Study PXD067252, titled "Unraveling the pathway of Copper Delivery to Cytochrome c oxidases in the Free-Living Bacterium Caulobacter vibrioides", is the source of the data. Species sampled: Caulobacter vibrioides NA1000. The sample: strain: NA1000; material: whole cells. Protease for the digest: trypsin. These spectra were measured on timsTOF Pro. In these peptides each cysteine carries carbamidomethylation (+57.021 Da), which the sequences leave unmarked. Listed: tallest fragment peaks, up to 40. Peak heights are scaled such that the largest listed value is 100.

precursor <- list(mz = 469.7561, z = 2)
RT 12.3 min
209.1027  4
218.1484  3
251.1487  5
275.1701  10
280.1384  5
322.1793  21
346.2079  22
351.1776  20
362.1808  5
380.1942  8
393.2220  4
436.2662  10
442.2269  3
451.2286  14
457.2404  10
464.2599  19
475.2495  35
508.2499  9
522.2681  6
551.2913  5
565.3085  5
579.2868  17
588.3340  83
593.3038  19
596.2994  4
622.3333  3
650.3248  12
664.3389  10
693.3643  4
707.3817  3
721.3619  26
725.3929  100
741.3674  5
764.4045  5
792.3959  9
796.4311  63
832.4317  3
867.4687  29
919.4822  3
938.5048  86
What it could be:
1. AAAHLEAGAK | 0.99
Molecular formula: C40H67N13O13; Theoretical neutral mass: 937.4981 Da; Error: -0.5 ppm; Backbone bonds with an ion: 9 of 9; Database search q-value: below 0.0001; Observed mass: 937.498 Da; Order not fixed by the main ion series: none
Peak assignments: 725.39 is y7, 938.50 is prec, 588.33 is y6, 796.43 is y8, 475.25 is y5, 867.47 is y9, 721.36 is b8, 346.21 is y4, 351.18 is b4, 464.26 is b5, 593.30 is b6, 451.23 is AHLE internal, 436.27 is a5, 664.34 is b7, 457.24 is y5-H2O, 275.17 is y3, 792.40 is b9, 380.19 is HLE internal, 280.14 is AAH internal, 565.31 is a6, 251.15 is HL internal, 764.40 is a9, 362.18 is HLE-H2O internal, 209.10 is AH internal, 393.22 is AAHL internal, 693.36 is a8, 707.38 is y7-H2O, 218.15 is y2